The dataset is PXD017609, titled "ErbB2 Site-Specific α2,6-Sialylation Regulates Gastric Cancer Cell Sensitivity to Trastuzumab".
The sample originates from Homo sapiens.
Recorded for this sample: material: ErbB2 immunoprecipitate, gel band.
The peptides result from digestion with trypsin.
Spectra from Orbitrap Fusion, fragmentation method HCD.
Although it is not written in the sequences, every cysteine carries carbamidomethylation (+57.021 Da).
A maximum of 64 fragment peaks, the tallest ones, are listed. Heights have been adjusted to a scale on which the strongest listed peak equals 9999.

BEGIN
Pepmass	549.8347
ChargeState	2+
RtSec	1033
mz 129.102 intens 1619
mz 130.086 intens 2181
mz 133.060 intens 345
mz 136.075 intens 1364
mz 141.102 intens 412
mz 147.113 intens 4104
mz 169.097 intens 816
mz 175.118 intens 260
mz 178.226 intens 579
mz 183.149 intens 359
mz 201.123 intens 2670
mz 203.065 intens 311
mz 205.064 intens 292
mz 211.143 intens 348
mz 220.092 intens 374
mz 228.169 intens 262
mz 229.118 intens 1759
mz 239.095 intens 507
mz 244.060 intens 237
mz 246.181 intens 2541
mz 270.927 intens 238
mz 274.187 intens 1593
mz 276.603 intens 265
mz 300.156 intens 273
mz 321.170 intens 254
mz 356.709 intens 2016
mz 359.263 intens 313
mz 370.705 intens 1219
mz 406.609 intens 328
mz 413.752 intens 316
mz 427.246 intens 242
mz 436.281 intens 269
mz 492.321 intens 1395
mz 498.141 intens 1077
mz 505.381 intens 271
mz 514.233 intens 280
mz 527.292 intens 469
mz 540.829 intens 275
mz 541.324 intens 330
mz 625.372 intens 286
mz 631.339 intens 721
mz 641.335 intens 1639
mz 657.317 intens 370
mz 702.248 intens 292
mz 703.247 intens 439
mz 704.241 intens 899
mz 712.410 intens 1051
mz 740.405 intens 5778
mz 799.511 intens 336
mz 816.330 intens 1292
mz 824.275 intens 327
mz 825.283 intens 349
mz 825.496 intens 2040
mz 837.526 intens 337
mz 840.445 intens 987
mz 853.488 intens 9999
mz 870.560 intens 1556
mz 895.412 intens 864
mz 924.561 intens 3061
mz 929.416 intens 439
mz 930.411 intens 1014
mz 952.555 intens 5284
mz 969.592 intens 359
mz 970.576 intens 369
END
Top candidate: DLAARNVLVK - 99%
Modified residues: none | Elemental formula: C48H87N15O14 | Monoisotopic mass: 1097.6557 Da | Error: -0.8 ppm | Share of listed intensity explained: 70% | Bonds covered: 8 of 9 | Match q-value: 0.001
Assignments: y1-H2O = 129.102 | y1-NH3 = 130.086 | y1 = 147.113 | a2 = 201.123 | y2-H2O = 228.169 | b2 = 229.118 | y2 = 246.181 | b3 = 300.156 | b6^2 = 321.170 | y3 = 359.263 | b7^2 = 370.705 | b8^2 = 427.246 | y9^2 = 492.321 | b5 = 527.292 | precursor-H2O^2 = 540.829 | precursor-NH3^2 = 541.324 | b6 = 641.335 | a7 = 712.410 | b7 = 740.405 | y7 = 799.511 | a8 = 825.496 | b8 = 853.488 | y8 = 870.560 | a9 = 924.561 | b9 = 952.555